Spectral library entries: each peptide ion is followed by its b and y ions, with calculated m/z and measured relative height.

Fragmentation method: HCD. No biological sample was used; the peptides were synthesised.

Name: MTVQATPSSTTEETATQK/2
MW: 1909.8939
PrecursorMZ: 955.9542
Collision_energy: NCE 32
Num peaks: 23
147.113 1 y1
233.095 10 b2
275.171 1 y2
332.164 3 b3
376.219 4 y3
447.256 4 y4
460.222 6 b4
531.260 8 b5
548.304 9 y5
632.307 4 b6
640.304 8 y12^2
677.346 7 y6
690.828 3 y13^2
806.389 4 y7
907.437 5 y8
1008.484 6 y9
1095.516 6 y10
1182.548 7 y11
1234.562 1 b12
1279.601 100 y12
1380.649 23 y13
1451.686 15 y14
1579.745 3 y15

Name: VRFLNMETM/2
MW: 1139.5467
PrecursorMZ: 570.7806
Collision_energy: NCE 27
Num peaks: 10
150.058 39 y1
251.106 55 y2
256.177 5 b2
445.731 6 b7^2
496.255 11 b8^2
516.329 8 b4
630.372 25 b5
761.413 28 b6
890.455 100 b7
991.503 38 b8

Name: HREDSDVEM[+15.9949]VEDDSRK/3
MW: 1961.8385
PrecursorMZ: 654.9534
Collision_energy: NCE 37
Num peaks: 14
147.113 25 y1
269.622 16 b4^2
370.652 96 b6^2
390.246 53 y3
420.186 36 b7^2
484.707 60 b8^2
505.273 22 y4
558.225 35 b9^2
620.300 24 y5
740.296 100 b6
749.342 54 y6
839.364 30 b7
848.411 42 y7
968.407 43 b8

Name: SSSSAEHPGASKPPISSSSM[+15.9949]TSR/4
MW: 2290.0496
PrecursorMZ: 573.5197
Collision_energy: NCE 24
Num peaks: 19
175.071 18 b2
342.653 1 y6^2
535.935 5 y16^3
536.594 4 b17^3
581.621 4 y17^3
583.280 4 y11^2
597.266 1 y5
624.635 3 y18^3
648.314 11 y19^3
677.325 27 y20^3
684.298 1 y6
686.274 1 b7
706.336 100 y21^3
717.355 1 b15^2
735.346 12 y22^3
754.872 1 y15^2
803.399 9 y16^2
804.387 3 b17^2
858.362 2 y8

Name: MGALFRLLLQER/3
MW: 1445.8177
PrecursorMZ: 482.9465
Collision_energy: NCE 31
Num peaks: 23
175.119 3 y1
189.069 6 b2
260.106 3 b3
273.156 1 y4^2
304.162 1 y2
338.684 1 b6^2
373.190 1 b4
386.240 1 y6^2
395.226 1 b7^2
432.220 2 y3
464.290 1 y7^2
537.825 9 y8^2
545.304 4 y4
594.367 11 y9^2
629.885 19 y10^2
658.388 100 y5
658.396 100 y11^2
676.360 1 b6
771.472 2 y6
789.444 1 b7
902.528 1 b8
1015.612 1 b9
1143.671 1 b10

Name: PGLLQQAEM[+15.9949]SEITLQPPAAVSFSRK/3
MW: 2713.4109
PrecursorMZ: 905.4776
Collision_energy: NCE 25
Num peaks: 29
268.166 5 b3
381.250 8 b4
509.308 7 b5
530.301 84 y10^2
594.330 4 y11^2
624.346 3 y5
637.367 5 b6
650.872 2 y12^2
701.396 5 y13^2
723.415 2 y6
794.452 1 y7
837.446 4 b8
962.542 14 y9
984.482 6 b9
1004.014 2 y18^2
1039.533 7 y19^2
1059.595 100 y10
1071.514 4 b10
1103.562 5 y20^2
1167.592 6 y21^2
1187.653 17 y11
1200.557 14 b11
1224.134 2 y22^2
1300.737 4 y12
1313.641 16 b12
1401.785 2 y13
1414.688 7 b13
1527.772 2 b14
1655.831 12 b15

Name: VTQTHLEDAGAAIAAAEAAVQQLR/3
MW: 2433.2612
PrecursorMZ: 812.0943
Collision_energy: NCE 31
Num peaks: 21
175.119 36 y1
201.123 25 b2
288.203 14 y2
416.262 18 y3
544.320 57 y4
562.273 70 b11^2
597.791 100 b12^2
643.389 51 y5
654.333 38 b13^2
689.852 51 b14^2
714.426 74 y6
725.370 34 b15^2
760.889 19 b16^2
785.463 81 y7
914.505 66 y8
985.543 63 y9
1056.580 56 y10
1123.538 27 b11
1127.617 50 y11
1194.575 74 b12
1307.659 20 b13

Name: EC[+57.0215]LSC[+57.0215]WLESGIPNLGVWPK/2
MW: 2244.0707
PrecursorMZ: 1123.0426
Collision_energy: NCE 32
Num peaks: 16
147.113 4 y1
244.166 36 y2
290.081 22 b2
403.165 8 b3
430.245 35 y3
490.197 2 b4
529.313 3 y4
586.335 17 y5
836.307 4 b6
910.515 100 y8
1023.599 9 y9
1080.620 14 y10
1167.652 29 y11
1296.695 28 y12
1409.779 18 y13
1595.858 4 y14